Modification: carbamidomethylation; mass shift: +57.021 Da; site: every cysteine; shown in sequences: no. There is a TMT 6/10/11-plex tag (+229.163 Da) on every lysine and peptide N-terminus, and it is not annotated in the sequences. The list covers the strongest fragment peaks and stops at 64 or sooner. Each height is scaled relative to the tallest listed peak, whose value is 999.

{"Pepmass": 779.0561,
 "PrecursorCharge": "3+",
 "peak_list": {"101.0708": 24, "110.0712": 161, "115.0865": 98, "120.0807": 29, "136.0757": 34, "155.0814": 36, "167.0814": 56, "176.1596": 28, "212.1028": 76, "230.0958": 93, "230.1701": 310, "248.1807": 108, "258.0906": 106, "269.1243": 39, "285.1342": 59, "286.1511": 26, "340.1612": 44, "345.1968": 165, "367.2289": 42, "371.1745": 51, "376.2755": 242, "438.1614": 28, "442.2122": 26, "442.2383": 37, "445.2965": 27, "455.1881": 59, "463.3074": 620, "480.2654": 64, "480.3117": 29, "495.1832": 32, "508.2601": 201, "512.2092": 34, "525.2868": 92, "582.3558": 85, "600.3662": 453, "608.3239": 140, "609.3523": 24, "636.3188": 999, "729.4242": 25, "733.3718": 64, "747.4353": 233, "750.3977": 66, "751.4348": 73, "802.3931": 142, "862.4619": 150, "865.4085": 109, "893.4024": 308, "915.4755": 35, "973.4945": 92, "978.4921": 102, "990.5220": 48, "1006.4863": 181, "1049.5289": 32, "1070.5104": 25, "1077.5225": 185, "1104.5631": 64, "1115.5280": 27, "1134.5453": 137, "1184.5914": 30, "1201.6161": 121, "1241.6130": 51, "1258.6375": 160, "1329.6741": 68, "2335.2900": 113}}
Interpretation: DYQPCLAGPNQDFHSK
Certainty: 0.99
Competing matches: nothing close
Mods: only the fixed ones | Chemical formula: C97[13C]8H157N25[15N]2O31S | Intensity explained: 85% | Species: Homo sapiens | Peptide ends: one end was not made by the enzyme | Residues whose order the peaks leave open: none
Marked peaks: Q immonium at 101.0708; H immonium at 110.0712; F immonium at 120.0807; Y immonium at 136.0757; internal GP at 155.0814; internal PN at 212.1028; internal PC-CO at 230.0958; tag ion at 230.1701; internal PC at 258.0906; internal GPN at 269.1243; internal FH at 285.1342; internal PNQ at 340.1612; b1 at 345.1968; internal PCL at 371.1745; y1 at 376.2755; internal PCLA at 442.2122; y2-H2O at 445.2965; internal PNQD at 455.1881; y2 at 463.3074; a2 at 480.2654; b2 at 508.2601; y3-H2O at 582.3558; y3 at 600.3662; a3 at 608.3239; b3 at 636.3188; y4-H2O at 729.4242; b4 at 733.3718; y4 at 747.4353; y5 at 862.4619; a5 at 865.4085; b5 at 893.4024; y6-NH3 at 973.4945; a6 at 978.4921; y6 at 990.5220; b6 at 1006.4863; a7 at 1049.5289; b7 at 1077.5225; y7 at 1104.5631; b8 at 1134.5453; y8-NH3 at 1184.5914; y8 at 1201.6161; y9-NH3 at 1241.6130; y9 at 1258.6375; y10 at 1329.6741

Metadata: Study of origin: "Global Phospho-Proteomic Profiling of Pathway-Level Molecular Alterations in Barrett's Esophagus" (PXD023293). Taxonomy: Homo sapiens. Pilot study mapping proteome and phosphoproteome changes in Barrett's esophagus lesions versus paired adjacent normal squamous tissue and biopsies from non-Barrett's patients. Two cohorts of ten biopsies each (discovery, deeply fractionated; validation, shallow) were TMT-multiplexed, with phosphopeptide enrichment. Enzyme used for proteolysis: trypsin. Recorded on Q Exactive HF-X. Charge deconvolution was applied to those fragments whose charge was readable.